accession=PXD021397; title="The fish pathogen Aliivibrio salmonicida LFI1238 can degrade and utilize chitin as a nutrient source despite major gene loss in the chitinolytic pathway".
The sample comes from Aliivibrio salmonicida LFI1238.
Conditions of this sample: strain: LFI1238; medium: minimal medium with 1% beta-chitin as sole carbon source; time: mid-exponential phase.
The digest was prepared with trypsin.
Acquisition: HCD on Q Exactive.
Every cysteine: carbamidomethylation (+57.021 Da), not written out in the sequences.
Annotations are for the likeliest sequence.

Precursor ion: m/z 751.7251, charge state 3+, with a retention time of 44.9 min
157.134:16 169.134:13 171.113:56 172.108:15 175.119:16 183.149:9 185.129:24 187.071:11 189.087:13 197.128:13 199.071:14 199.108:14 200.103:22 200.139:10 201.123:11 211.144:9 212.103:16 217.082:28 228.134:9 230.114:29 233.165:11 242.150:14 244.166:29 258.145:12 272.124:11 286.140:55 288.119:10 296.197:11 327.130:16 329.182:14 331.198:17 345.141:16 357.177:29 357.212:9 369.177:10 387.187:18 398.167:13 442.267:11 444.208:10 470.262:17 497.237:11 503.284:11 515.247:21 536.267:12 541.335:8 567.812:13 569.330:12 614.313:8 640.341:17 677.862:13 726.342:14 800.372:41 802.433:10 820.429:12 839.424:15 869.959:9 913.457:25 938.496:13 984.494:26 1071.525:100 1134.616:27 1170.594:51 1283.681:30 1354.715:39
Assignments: 244.166 -> y2 +PK; 331.198 -> y3 +S; 503.284 -> y5 +AT; 640.341 -> y6 +H; 800.372 -> y7 +C; 913.457 -> y8 +I; 984.494 -> y9 +A; 1071.525 -> y10 +S; 536.267 -> y10++; 1170.594 -> y11 +V; 1283.681 -> y12 +L; 1354.715 -> y13 +A; 677.862 -> y13++; 820.429 -> y16++ +DGI; 869.959 -> y17++ +V; 171.113 -> b2 +VA; 286.140 -> b3 +D; 387.187 -> b4 +T; 515.247 -> b5 +Q; 614.313 -> b6 +V; 369.177 -> b4-H2O; 497.237 -> b5-H2O; 258.145 -> a3; 157.134 -> internal IA-CO; 185.129 -> internal IA; 187.071 -> internal AD; 189.087 -> internal TS; 199.071 -> internal DT-H2O; 200.139 -> internal QV-CO; 212.103 -> internal TQ-H2O; 217.082 -> internal DT; 228.134 -> internal QV; 230.114 -> internal TQ; 242.150 -> internal GIA; 272.124 -> internal VDG; 288.119 -> internal ADT; 327.130 -> internal DTQ-H2O; 329.182 -> internal TQV; 345.141 -> internal DTQ; 357.177 -> internal DGIA; 444.208 -> internal DTQV
Sequence: VADTQVDGIALVSAICHATSPK (confidence 0.99)
PTMs: only the fixed ones | Error: +2.8 ppm | Share of listed intensity explained: 75% | Bond coverage: 16 of 21 | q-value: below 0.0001 | Source protein: Thiamine-phosphate synthase (thiE, B6ERB5) | Protein positions: 173-194 | Residues the ladder does not order: V1-A2, D7-I9, A18-T19, P21-K22